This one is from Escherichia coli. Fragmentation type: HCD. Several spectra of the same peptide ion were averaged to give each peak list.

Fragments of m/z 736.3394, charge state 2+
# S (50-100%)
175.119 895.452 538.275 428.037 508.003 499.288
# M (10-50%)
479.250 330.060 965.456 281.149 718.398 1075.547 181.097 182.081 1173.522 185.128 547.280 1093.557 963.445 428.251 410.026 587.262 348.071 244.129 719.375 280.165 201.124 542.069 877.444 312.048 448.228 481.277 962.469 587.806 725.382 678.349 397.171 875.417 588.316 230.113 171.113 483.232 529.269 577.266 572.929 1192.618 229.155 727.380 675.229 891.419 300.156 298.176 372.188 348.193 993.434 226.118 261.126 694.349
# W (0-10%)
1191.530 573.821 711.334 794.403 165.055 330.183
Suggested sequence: LADKAPES[+79.9663]TPTVY (confidence 70%) / LADKAPEST[+79.9663]PTVY (confidence 30%)
Source protein: Thymidine phosphorylase (deoA, P07650) | Species: Escherichia coli
Fragment matches under the best match:
- b9-H3PO4+, 895.452
- b5+, 499.288
- y4+, 479.250
- y2+, 281.149
- y1+, 182.081
- b11-H2O+, 1173.522
- b2+, 185.128
- b11-H3PO4++, 547.280
- b11-H3PO4+, 1093.557
- b4+, 428.251
- b11-H2O++, 587.262
- PTV-H2O internal, 280.165
- b9-H3PO4++, 448.228
- b5-H2O+, 481.277
- b7+, 725.382
- y8-H3PO4+, 875.417
- b12-H3PO4+, 1192.618
- b3+, 300.156
- PTV internal, 298.176
- b9+, 993.434
- b11+, 1191.530
- b8-H3PO4+, 794.403